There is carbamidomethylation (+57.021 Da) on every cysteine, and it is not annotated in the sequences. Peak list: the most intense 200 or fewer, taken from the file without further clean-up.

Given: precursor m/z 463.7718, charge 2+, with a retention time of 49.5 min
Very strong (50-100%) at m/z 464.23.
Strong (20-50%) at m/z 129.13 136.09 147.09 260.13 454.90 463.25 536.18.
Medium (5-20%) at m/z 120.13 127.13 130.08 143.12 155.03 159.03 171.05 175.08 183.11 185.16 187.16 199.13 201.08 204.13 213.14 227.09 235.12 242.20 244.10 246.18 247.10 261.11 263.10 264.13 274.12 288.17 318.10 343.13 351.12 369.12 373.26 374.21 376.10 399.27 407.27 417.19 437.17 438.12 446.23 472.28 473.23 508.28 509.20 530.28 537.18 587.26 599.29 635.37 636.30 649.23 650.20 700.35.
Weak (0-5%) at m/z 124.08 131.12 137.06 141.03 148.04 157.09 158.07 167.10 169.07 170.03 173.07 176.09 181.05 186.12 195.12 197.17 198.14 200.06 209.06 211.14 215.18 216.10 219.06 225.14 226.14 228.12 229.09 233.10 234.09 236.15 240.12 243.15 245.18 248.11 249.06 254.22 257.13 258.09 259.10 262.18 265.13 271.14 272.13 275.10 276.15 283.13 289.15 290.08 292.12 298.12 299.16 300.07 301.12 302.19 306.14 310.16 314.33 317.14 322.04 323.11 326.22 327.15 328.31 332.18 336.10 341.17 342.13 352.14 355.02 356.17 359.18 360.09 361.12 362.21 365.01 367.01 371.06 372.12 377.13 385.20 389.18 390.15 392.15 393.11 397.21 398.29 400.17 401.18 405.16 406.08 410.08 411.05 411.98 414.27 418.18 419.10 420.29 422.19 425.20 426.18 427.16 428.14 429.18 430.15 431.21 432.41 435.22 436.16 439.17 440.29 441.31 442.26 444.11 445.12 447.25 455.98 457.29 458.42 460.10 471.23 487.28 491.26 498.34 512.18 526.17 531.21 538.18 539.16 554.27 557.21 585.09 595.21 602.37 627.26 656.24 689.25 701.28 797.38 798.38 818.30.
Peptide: QYYVILK [99%]
Chemical formula: C46H71N9O11; Precursor error: +1.9 ppm; Intensity explained: 23%; Bond coverage: 6 of 6; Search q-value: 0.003; Measured neutral mass: 925.529 Da
Identified fragments:
y_1-H2O	129.13
Y immonium	136.09
y_1	147.09
y_2	260.13
b_2-H2O	274.12
b_2	292.12
y_3	373.26
y_3 M+1	374.21
b_3-H2O	437.17
b_3-NH3	438.12
b_3-NH3 M+1	439.17
p-H2O++	454.90
y_4	472.28
y_4 M+1	473.23
b_4-H2O	536.18
b_4	554.27
y_5	635.37
y_6	798.38

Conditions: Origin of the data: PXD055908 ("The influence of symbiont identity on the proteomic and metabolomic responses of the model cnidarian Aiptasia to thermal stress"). Organism: Exaiptasia diaphana. Conditions of this sample: material: host tissue fraction (symbionts removed). The peptides come from proteins digested with trypsin. Acquisition: HCD on Orbitrap Fusion Lumos. Expect fragment mass errors of up to 0.5 m/z.